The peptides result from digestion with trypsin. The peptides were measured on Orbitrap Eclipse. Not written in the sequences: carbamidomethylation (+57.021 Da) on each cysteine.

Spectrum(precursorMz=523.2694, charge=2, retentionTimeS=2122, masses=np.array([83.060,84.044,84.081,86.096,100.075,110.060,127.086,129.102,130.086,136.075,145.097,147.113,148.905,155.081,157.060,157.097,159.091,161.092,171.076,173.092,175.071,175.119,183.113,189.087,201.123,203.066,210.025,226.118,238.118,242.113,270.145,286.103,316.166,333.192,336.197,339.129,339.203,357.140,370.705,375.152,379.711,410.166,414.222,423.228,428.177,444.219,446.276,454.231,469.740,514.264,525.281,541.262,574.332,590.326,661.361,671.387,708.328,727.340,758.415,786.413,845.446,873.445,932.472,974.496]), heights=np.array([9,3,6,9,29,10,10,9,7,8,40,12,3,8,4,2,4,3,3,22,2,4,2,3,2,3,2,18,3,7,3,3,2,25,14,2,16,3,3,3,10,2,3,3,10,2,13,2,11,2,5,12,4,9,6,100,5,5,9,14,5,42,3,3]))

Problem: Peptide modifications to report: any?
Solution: None to report.

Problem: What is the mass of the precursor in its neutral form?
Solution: (m/z − 1.00728) × 2 = 1044.524 Da.

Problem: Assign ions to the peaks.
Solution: 147.113 = y(1)+ +K, 333.192 = y(2)+ +W, 446.276 = y(3)+ +I, 574.332 = y(4)+ +Q, 671.387 = y(5)+ +P, 336.197 = y(5)++, 786.413 = y(6)+ +D, 873.445 = y(7)+ +S, 974.496 = y(8)+ +T, 173.092 = b(2)+ +AT, 375.152 = b(4)+ +SD, 129.102 = y(1)-H2O+, 130.086 = y(1)-NH3+, 316.166 = y(2)-NH3+, 155.081 = b(2)-H2O+, 242.113 = b(3)-H2O+, 357.140 = b(4)-H2O+, 145.097 = a(2)+, 514.264 = prec-H2O++, 161.092 = internal TS-CO, 171.076 = internal TS-H2O, 175.071 = internal SD-CO, 189.087 = internal TS, 203.066 = internal SD, 226.118 = internal PQ, 339.203 = internal PQI, 428.177 = internal SDPQ, 454.231 = internal DPQI, 525.281 = internal PQIW, 84.044 = Imm-Q-NH3, 84.081 = Imm-K-NH3, 86.096 = Imm-L/I, 159.091 = Imm-W

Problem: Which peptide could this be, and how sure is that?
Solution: ATSDPQIWK [99%]

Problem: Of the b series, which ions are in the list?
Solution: b2 and b4.